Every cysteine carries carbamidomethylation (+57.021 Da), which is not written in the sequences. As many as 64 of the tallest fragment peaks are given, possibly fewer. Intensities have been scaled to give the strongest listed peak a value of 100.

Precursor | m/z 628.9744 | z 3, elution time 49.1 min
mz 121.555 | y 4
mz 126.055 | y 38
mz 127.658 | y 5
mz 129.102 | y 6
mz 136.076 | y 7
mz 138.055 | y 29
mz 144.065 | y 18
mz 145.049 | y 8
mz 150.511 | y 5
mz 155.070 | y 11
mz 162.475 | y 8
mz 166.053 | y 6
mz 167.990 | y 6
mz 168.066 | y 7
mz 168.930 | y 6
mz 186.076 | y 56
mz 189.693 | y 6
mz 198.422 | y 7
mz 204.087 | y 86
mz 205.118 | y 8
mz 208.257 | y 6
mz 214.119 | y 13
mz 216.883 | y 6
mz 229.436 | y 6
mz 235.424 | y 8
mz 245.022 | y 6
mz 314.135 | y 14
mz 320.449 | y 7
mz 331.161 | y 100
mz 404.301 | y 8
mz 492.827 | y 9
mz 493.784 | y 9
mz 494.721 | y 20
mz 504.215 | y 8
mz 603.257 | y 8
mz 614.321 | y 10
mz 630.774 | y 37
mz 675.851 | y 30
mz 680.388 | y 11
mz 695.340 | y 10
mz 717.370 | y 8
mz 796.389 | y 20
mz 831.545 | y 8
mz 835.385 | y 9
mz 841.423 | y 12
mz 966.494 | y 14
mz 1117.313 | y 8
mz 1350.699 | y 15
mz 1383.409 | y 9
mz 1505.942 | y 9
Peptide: unassigned

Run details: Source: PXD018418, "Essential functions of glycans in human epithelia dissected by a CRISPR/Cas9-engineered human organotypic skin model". The sample was taken from Homo sapiens. Sample conditions: run type: fraction series; strain: N/TERT-1 keratinocytes; material: cells; medium: Keratinocyte Serum-free Medium; extract: Jacalin LWAC O-GalNAc glycopeptide enrichment after neuraminidase; fraction: high pH fraction 4. The protease here was trypsin. The instrument in this experiment was Orbitrap Fusion Lumos.